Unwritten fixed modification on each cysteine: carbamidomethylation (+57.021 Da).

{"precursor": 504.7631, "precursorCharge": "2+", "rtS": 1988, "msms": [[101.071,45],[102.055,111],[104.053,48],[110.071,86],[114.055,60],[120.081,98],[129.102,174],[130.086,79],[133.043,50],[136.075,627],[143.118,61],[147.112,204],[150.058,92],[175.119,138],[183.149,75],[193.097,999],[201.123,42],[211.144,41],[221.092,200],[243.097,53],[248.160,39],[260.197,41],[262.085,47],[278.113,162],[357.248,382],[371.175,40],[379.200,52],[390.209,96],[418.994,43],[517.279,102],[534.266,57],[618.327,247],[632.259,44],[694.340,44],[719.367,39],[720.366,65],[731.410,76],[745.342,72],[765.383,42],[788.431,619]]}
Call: GYGLTCPIK - 0.99
Formula: C45H73N11O13S; Calculated mass: 1007.5110 Da; Share of listed intensity explained: 75%; Bonds covered: 7 of 8; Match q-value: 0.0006; Source protein: NPC intracellular cholesterol transporter 2-like (LOC116305191, A0A6P8IUF0); Protein positions: 97-105; Order taken from the database: G1-Y2
Annotation:
y1 147.112
y2 260.197
y3 357.248
y4 517.279
y5 618.327
y6 731.410
y7 788.431
b2 221.092
b3 278.113
y1-H2O 129.102
y1-NH3 130.086
a2 193.097
int(PI-CO) 183.149
int(PI) 211.144
int(TC) 262.085
int(CPI) 371.175
imm C(cam) 133.043
imm Y 136.075

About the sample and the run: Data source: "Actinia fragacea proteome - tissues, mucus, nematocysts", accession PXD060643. In terms of species, the sample is from Actinia fragacea. Sample conditions: extract: SDT buffer protein extract, trypsin digest. The proteins underwent trypsin digestion. Recorded on Q Exactive HF.